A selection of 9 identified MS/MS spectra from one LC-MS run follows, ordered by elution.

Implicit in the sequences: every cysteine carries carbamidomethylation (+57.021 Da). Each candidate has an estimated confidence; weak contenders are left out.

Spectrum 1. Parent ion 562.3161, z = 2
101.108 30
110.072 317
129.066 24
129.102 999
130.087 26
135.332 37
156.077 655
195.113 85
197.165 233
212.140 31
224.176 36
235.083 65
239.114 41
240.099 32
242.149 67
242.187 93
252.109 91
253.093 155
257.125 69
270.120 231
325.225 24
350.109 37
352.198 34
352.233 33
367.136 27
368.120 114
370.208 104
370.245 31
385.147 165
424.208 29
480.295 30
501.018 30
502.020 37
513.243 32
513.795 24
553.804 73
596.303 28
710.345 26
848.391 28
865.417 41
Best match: KIQQLKN[Deamidated]NH (high, 98%)
Chemical formula: C48H82N16O15
Bond coverage: 6 of 8
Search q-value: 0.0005
Protein match: ATPase inhibitor, mitochondrial (Atp5if1, O35143)
Location: 98-106
Species: Mus musculus
Peak labels: 101.108 (a1), 110.072 (imm. H), 156.077 (y1), 224.176 (b2-H2O), 242.149 (internal IQ), 242.187 (b2), 252.109 (y2-H2O), 253.093 (y2-NH3), 257.125 (y4^2+), 270.120 (y2), 352.233 (b3-H2O), 367.136 (y3-H2O), 368.120 (y3-NH3), 370.208 (internal IQQ), 370.245 (b3), 385.147 (y3), 480.295 (b4-H2O), 513.243 (y4), 553.804 (p-NH3^2+), 865.417 (y7-NH3)

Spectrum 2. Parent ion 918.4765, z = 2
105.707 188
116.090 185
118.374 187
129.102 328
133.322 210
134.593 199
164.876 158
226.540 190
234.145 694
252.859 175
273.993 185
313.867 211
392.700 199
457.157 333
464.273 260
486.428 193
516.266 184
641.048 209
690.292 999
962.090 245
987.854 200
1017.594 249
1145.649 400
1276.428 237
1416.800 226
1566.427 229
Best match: GLHRALLQQQPEDDSK with an M+1 precursor (fairly high, 90%)
Chemical formula: C77H127N25O27
Bond coverage: 4 of 15
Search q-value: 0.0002
Protein match: Signal recognition particle subunit SRP68 (Srp68, Q8BMA6)
Location: 400-415
Species: Mus musculus
Peak labels: 129.102 (y1-H2O), 234.145 (y2), 457.157 (internal PEDD), 464.273 (b4), 690.292 (y6), 1017.594 (b9), 1145.649 (b10)

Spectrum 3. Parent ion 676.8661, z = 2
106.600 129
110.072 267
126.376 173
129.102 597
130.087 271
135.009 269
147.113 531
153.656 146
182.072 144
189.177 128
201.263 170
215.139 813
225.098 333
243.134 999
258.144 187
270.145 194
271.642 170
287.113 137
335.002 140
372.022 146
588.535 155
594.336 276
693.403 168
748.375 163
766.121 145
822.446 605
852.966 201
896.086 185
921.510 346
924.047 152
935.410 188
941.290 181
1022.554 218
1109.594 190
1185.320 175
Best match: LESTVEVYRQK with an M+1 precursor (high, 99%)
Chemical formula: C59H98N16O20
Bond coverage: 7 of 10
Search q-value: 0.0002
Protein match: Protein Hook homolog 1 (Hook1, Q8BIL5)
Location: 319-329
Species: Mus musculus
Peak labels: 129.102 (y1-H2O), 130.087 (y1-NH3), 147.113 (y1), 215.139 (a2), 243.134 (b2), 258.144 (y2-NH3), 594.336 (y4), 693.403 (y5), 822.446 (y6), 921.510 (y7), 1022.554 (y8), 1109.594 (y9)

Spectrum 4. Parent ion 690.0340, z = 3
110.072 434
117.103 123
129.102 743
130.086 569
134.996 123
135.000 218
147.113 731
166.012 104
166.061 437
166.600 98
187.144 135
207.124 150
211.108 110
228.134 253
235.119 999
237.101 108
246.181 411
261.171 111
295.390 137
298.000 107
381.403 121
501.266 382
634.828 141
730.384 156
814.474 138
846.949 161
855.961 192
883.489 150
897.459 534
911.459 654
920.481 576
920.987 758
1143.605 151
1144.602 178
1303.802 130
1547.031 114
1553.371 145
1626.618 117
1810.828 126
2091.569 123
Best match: VQESPSSRPERAPGLTEVK with an M+1 precursor (fairly high, 90%)
Chemical formula: C87H147N27O31
Bond coverage: 5 of 18
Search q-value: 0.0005
Protein match: RIKEN cDNA 2900026A02 gene (2900026A02Rik, A0A1B0GR85)
Location: 398-416
Species: Mus musculus
Peak labels: 129.102 (y1-H2O), 130.086 (y1-NH3), 147.113 (y1), 211.108 (b2-NH3), 228.134 (b2), 246.181 (y2), 814.474 (y8), 855.961 (y16^2+), 911.459 (b17^2+), 920.481 (y17^2+), 920.987 (y17^2+ M+1)

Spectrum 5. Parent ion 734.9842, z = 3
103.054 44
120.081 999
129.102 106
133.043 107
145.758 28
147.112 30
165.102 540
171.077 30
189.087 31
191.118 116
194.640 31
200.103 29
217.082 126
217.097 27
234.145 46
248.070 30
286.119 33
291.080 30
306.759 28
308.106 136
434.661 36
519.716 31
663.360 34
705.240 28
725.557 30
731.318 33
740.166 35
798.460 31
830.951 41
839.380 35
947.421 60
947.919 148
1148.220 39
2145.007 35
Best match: FCSEAQFECQNHRCISK with an M+2 precursor (fairly high, 90%)
Chemical formula: C90H137N29O30S3
Bond coverage: 5 of 16
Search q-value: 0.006
Protein match: Prolow-density lipoprotein receptor-related protein 1 (Lrp1, Q91ZX7)
Location: 2734-2750
Species: Mus musculus
Peak labels: 120.081 (imm. F), 129.102 (y1-H2O), 133.043 (imm. C(cam)), 147.112 (y1), 189.087 (internal SE-CO), 200.103 (internal AQ), 217.082 (internal SE), 234.145 (y2), 248.070 (internal CS), 308.106 (b2), 663.360 (y5), 731.318 (y11-NH3^2+), 839.380 (y13^2+), 947.421 (y15^2+), 947.919 (y15^2+ M+1)

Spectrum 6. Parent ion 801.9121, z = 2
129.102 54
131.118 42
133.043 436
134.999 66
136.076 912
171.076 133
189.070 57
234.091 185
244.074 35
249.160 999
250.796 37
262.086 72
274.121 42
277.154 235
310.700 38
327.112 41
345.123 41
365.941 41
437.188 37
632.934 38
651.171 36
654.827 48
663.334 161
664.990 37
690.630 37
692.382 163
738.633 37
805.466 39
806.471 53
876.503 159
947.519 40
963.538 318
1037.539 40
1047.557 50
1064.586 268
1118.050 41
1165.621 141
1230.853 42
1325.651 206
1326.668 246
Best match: YICTTSAIQNRFK with an M+1 precursor (high, 99%)
Chemical formula: C70H112N20O21S
Bond coverage: 8 of 12
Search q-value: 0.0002
Protein match: ATP-citrate synthase (Acly, Q91V92)
Location: 18-30
Species: Mus musculus
Peak labels: 129.102 (y1-H2O), 133.043 (imm. C(cam)), 136.076 (imm. Y), 234.091 (internal CT-CO), 244.074 (internal CT-H2O), 249.160 (a2), 262.086 (internal CT), 274.121 (internal IC), 277.154 (b2), 437.188 (b3), 654.827 (b11^2+), 663.334 (y11^2+), 692.382 (y5), 805.466 (y6), 806.471 (y6 M+1), 876.503 (y7), 963.538 (y8), 1047.557 (y9-NH3), 1064.586 (y9), 1165.621 (y10), 1325.651 (y11)

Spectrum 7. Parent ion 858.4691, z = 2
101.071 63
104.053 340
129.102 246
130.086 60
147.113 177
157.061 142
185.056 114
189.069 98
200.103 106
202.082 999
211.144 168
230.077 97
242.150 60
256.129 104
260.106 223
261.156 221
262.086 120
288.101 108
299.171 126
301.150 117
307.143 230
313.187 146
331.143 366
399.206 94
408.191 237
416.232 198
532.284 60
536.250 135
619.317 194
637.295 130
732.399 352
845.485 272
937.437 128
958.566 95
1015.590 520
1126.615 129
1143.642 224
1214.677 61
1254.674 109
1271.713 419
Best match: AAMGLGAQGLILSRDNK with an M+1 precursor (high, 99%)
Chemical formula: C72H127N23O23S
Bond coverage: 12 of 16
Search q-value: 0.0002
Protein match: 2-hydroxyacyl-CoA lyase 2 (Ilvbl, Q8BU33)
Location: 578-594
Species: Mus musculus
Peak labels: 101.071 (imm. Q), 104.053 (imm. M), 129.102 (y1-H2O), 130.086 (y1-NH3), 147.113 (y1), 189.069 (internal MG), 200.103 (internal AQ), 202.082 (internal DN-CO), 230.077 (internal DN), 242.150 (internal LGA), 260.106 (internal AMG), 261.156 (y2), 299.171 (internal QGL), 331.143 (b4), 532.284 (y4), 619.317 (y5), 732.399 (y6), 845.485 (y7), 958.566 (y8), 1015.590 (y9), 1126.615 (y10-NH3), 1143.642 (y10), 1214.677 (y11), 1254.674 (y12-NH3), 1271.713 (y12)

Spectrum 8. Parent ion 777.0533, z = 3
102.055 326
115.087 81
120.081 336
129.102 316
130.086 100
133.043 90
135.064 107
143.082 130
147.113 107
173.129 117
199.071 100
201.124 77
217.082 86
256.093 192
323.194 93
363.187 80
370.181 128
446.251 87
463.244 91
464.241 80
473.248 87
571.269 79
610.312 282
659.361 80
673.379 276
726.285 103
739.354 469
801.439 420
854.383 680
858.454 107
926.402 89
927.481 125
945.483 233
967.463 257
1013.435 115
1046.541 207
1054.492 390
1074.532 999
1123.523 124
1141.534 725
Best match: AAFRQVQGSEISSIDEFCRK with an M+1 precursor (high, 99%)
Chemical formula: C99H158N30O33S
Bond coverage: 15 of 19
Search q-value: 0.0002
Protein match: Vacuolar protein sorting-associated protein 28 homolog (Vps28, Q9D1C8)
Location: 79-98
Species: Mus musculus
Peak labels: 102.055 (imm. E), 115.087 (a2), 120.081 (imm. F), 129.102 (y1-H2O), 130.086 (y1-NH3), 133.043 (imm. C(cam)), 143.082 (b2), 147.113 (y1), 173.129 (internal IS-CO), 199.071 (internal SE-H2O), 201.124 (internal IS), 217.082 (internal SE), 370.181 (y5^2+), 446.251 (b4), 463.244 (y3), 464.241 (b9-H2O^2+), 473.248 (b9^2+), 571.269 (y9^2+), 610.312 (y4), 673.379 (b6), 739.354 (y5), 801.439 (b7), 854.383 (y6), 858.454 (b8), 927.481 (b9-H2O), 945.483 (b9), 967.463 (y7), 1046.541 (a10), 1054.492 (y8), 1074.532 (b10), 1123.523 (y9-H2O), 1141.534 (y9)

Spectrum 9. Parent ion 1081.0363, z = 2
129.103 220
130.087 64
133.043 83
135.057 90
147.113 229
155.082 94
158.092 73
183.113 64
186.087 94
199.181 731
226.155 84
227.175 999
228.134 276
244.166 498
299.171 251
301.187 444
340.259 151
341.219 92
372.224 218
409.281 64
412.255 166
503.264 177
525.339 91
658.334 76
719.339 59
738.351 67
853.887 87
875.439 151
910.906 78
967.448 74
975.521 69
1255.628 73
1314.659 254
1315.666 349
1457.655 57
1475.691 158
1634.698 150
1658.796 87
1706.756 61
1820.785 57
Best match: ILLNACCPGWVRTDMAGPK with an M+2 precursor (high, 98%)
Chemical formula: C93H151N27O26S3
Bond coverage: 11 of 18
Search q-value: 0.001
Protein match: Carbonyl reductase [NADPH] 1 (Cbr1, P48758)
Location: 221-239
Species: Mus musculus
Peak labels: 129.103 (y1-H2O), 130.087 (y1-NH3), 133.043 (imm. C(cam)), 147.113 (y1), 155.082 (internal PG), 158.092 (internal NA-CO), 186.087 (internal NA), 199.181 (a2), 226.155 (y2-H2O), 227.175 (b2), 228.134 (internal LN), 244.166 (y2), 299.171 (internal LNA), 301.187 (y3), 340.259 (b3), 341.219 (internal LLN), 372.224 (y4), 412.255 (internal LLNA), 503.264 (y5), 525.339 (b5), 719.339 (y7), 875.439 (y8), 1314.659 (y12), 1315.666 (y12 M+1), 1457.655 (y13-NH3)

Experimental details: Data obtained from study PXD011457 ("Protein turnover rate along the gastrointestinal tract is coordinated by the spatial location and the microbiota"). The analysed material came from Mus musculus. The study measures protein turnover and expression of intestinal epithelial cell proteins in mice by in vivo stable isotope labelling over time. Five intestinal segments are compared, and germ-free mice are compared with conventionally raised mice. Experimental condition: fraction: SAX fraction pH 11. Enzyme used for proteolysis: trypsin. Fragmentation = HCD.